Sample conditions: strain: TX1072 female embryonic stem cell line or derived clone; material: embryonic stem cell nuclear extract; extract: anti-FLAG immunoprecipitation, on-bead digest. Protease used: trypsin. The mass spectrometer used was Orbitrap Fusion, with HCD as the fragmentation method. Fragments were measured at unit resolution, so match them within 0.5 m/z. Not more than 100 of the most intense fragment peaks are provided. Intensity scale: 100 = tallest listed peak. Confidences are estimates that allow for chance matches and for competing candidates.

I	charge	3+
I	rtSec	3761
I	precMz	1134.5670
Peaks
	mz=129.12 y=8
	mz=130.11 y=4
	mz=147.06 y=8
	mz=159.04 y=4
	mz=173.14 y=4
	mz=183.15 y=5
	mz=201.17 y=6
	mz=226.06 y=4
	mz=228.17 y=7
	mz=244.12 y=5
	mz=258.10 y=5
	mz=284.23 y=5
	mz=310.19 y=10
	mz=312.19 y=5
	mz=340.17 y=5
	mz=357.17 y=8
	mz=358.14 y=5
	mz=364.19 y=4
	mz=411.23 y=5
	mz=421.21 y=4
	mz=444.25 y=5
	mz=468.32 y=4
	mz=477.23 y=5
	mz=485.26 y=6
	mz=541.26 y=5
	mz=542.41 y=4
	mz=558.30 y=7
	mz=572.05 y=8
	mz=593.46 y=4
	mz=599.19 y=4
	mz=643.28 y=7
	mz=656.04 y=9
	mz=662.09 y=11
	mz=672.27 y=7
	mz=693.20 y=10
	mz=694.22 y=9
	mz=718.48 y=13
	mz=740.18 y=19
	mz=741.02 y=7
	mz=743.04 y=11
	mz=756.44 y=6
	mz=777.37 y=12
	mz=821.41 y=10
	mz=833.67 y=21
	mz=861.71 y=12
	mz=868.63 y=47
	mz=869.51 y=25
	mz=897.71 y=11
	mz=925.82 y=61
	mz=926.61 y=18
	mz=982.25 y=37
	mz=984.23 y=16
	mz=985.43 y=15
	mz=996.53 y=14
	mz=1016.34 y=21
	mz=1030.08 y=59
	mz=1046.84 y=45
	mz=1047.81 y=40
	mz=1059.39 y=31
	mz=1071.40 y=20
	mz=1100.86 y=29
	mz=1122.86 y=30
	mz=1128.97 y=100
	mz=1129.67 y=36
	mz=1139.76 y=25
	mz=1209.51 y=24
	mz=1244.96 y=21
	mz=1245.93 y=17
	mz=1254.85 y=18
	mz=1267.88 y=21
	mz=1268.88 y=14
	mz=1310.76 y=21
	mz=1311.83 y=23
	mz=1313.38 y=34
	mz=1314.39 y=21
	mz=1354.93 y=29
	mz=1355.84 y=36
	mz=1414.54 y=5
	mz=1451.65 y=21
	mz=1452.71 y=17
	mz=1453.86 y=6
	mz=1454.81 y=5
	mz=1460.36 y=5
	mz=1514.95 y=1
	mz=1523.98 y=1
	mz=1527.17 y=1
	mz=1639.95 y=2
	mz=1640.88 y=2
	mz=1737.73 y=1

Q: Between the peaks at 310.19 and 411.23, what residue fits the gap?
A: A difference of 101.04 is observed; it matches threonine (T), residue mass 101.05.

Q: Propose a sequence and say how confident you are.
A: LNEQYEHASIHLWDLLEGKEKPVCGTTYK [secure, 99%]

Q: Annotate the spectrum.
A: 1128.97 parent-H2O+++, 925.82 b15++, 868.63 y8+ or b14++, 1046.84 b17++, 982.25 b16++, 1313.38 y23++, 1209.51 y21++, 1267.88 b21++, 1310.76 y12+, 1244.96 y22++, 833.67 y15++, 984.23 y17++, 996.53 y9+, 718.48 b12++, 777.37 b6+, 662.09 b11++, 310.19 y2+, 656.04 y12++, 129.12 y1-H2O+, 147.06 y1+, 357.17 b3+, 228.17 b2+, 672.27 y6+, 485.26 b4+, 411.23 y3+, 340.17 b3-NH3+, 593.46 b10++, 468.32 b4-NH3+, 159.04 imm(W)

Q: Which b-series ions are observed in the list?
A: b2, b3, b4, b6, b10, b11, b12, b15, b16, b17 and b21.

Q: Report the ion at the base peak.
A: mz=1128.97; ion=parent-H2O+++; description=the whole peptide after loss of water